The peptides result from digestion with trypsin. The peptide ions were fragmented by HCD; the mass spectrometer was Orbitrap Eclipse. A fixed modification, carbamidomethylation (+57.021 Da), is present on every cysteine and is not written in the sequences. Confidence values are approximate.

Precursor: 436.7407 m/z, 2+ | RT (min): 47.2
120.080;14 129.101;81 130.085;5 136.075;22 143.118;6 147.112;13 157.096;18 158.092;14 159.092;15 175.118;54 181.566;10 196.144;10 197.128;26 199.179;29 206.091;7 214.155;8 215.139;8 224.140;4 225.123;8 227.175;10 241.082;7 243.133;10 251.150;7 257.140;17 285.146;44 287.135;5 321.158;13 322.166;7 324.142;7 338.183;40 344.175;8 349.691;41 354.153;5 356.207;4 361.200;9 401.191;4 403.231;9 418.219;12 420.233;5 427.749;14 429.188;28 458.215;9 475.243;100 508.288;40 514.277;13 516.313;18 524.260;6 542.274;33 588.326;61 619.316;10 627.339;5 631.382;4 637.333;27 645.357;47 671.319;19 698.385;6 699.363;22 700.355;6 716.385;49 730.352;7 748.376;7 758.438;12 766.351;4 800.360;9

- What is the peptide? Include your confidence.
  {"GVQLGGWR": 0.99}

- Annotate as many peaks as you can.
  475.243 = y4, 129.101 = a2, 588.326 = y5, 175.118 = y1, 716.385 = y6, 699.363 = y6-NH3, 157.096 = b2, 159.092 = imm. W, 158.092 = y1-NH3, 418.219 = y3, 361.200 = y2, 458.215 = y4-NH3, 344.175 = y2-NH3, 401.191 = y3-NH3

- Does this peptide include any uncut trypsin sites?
  Missed cleavages: none.

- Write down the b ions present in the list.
  b2.